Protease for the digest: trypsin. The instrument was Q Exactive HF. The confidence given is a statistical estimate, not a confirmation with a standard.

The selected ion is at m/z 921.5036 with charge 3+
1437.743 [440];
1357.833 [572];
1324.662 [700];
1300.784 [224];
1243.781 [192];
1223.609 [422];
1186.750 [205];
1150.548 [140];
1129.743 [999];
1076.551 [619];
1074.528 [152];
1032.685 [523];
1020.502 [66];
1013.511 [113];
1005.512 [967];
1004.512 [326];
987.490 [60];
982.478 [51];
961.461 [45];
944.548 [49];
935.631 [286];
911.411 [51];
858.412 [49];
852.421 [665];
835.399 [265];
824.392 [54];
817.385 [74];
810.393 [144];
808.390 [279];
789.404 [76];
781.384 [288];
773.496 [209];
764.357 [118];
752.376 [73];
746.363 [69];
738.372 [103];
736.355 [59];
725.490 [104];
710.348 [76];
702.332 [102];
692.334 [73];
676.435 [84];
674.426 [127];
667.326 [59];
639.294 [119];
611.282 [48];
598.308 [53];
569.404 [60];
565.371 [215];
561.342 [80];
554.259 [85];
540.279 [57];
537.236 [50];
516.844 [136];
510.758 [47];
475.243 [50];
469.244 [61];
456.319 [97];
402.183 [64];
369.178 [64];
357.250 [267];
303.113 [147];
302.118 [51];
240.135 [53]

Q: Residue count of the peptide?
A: It has 31 residues.

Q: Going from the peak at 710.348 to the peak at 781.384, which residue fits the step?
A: The observed gap, 71.036, agrees with the residue mass of alanine (A), 71.037.

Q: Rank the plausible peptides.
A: NPTPAASAAAPAAEGQGGGGPPPIGVIVPIK
Conf.: 99%

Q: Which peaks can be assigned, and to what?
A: 240.135: PAA internal; 357.250: y_3; 369.178: PAAE internal; 456.319: y_4; 469.244: PAASAA internal; 516.844: y_10^2; 554.259: PAAEGQ internal; 561.342: PPPIGV internal; 565.371: y_11^2; 569.404: y_5; 692.334: b_8-18; 710.348: b_8; 725.490: y_7; 764.357: b_9-17; 781.384: b_9; 835.399: b_10-17; 852.421: b_10; 935.631: y_9; 1020.502: b_12; 1032.685: y_10; 1074.528: b_13-17; 1129.743: y_11; 1186.750: y_12; 1243.781: y_13; 1357.833: y_15

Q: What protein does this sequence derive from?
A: Putative transmembrane protein (BN1205_045810, B9QFL1, Toxoplasma gondii), residues 61 to 91.

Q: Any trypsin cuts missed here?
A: It has none.

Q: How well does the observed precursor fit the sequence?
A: The theoretical m/z is 921.4994, which gives an error of +4.6 ppm.

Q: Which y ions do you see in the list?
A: y3, y4, y5, y7, y9, y10, y11, y12, y13 and y15.